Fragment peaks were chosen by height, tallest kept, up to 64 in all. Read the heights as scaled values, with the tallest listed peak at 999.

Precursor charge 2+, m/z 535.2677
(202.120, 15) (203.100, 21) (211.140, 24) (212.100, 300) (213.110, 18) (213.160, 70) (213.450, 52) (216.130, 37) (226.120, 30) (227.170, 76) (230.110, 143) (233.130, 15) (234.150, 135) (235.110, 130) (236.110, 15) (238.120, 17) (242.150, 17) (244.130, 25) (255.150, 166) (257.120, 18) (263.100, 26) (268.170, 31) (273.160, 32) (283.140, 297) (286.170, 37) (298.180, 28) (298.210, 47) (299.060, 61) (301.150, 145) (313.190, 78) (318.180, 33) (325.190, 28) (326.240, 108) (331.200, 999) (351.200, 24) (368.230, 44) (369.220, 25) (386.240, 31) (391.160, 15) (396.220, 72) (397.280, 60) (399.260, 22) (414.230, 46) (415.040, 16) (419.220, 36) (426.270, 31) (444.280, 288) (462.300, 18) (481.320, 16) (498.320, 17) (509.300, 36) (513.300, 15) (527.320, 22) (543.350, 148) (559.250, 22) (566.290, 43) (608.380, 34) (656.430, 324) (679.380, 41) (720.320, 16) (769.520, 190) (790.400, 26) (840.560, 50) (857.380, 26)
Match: DFQLFTGNK - moderate, 75%
Neutral mass: 1068.521 Da
Peak identities: 301.15 y3-NH3; 235.11 a2; 566.29 y5; 679.38 y6; 419.22 y4; 318.18 y3; 263.10 b2; 790.40 y7-NH3; 244.13 y2-NH3; 391.16 b3

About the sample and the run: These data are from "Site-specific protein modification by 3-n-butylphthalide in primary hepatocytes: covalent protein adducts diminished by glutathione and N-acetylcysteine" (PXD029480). The specimen is from Rattus norvegicus. Digested with trypsin. Measurements were performed with Q Exactive HF-X as the instrument.